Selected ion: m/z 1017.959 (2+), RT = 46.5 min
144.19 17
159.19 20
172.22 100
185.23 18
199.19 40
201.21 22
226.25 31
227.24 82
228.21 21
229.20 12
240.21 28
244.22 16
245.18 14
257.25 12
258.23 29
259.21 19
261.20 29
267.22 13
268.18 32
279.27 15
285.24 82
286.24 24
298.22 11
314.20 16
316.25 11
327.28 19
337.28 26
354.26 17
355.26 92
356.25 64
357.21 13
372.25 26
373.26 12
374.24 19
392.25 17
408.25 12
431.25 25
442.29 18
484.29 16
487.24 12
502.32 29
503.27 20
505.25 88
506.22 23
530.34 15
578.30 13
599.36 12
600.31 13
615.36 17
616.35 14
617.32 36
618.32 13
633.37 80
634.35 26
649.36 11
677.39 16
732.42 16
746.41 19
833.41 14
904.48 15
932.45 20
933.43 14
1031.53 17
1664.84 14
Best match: NGISPEQFDEWVKPEEM, 99%
Modified residues: none
Calculated monoisotopic mass: 2033.9041 Da
Matched intensity: 45%
Taxon: Apis mellifera
Measured neutral mass: 2033.903 Da
Cleavage: one end was not made by the enzyme
Order taken from the database: N1-G2, P5-W11, E16-M17
Interpreted peaks:
144.19 17 [a(2)]
159.19 20 [immonium W]
172.22 100 [b(2)]
185.23 18 [none]
199.19 40 [none]
201.21 22 [none]
226.25 31 [none]
227.24 82 [none]
228.21 21 [none]
229.20 12 [none]
240.21 28 [none]
244.22 16 [none]
245.18 14 [none]
257.25 12 [a(3)]
258.23 29 [none]
259.21 19 [none]
261.20 29 [y(2)-H2O]
267.22 13 [b(3)-H2O]
268.18 32 [b(3)-NH3]
279.27 15 [y(2)]
285.24 82 [b(3)]
286.24 24 [none]
298.22 11 [none]
314.20 16 [none]
316.25 11 [none]
327.28 19 [none]
337.28 26 [none]
354.26 17 [b(4)-H2O]
355.26 92 [b(4)-NH3]
356.25 64 [none]
357.21 13 [none]
372.25 26 [b(4)]
373.26 12 [none]
374.24 19 [none]
392.25 17 [none]
408.25 12 [y(3)]
431.25 25 [none]
442.29 18 [none]
484.29 16 [none]
487.24 12 [y(4)-H2O]
502.32 29 [none]
503.27 20 [none]
505.25 88 [y(4)]
506.22 23 [y(4) M+1]
530.34 15 [none]
578.30 13 [none]
599.36 12 [none]
600.31 13 [none]
615.36 17 [y(5)-H2O]
616.35 14 [none]
617.32 36 [none]
618.32 13 [none]
633.37 80 [y(5)]
634.35 26 [y(5) M+1]
649.36 11 [none]
677.39 16 [none]
732.42 16 [y(6)]
746.41 19 [none]
833.41 14 [none]
904.48 15 [none]
932.45 20 [y(15)++]
933.43 14 [none]
1031.53 17 [none]
1664.84 14 [none]

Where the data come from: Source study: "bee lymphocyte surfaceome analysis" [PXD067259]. Sample species: Apis mellifera. The digestion used trypsin. Measured on Orbitrap Exploris 240 (HCD). MS2 resolution: low (0.5 m/z tolerance).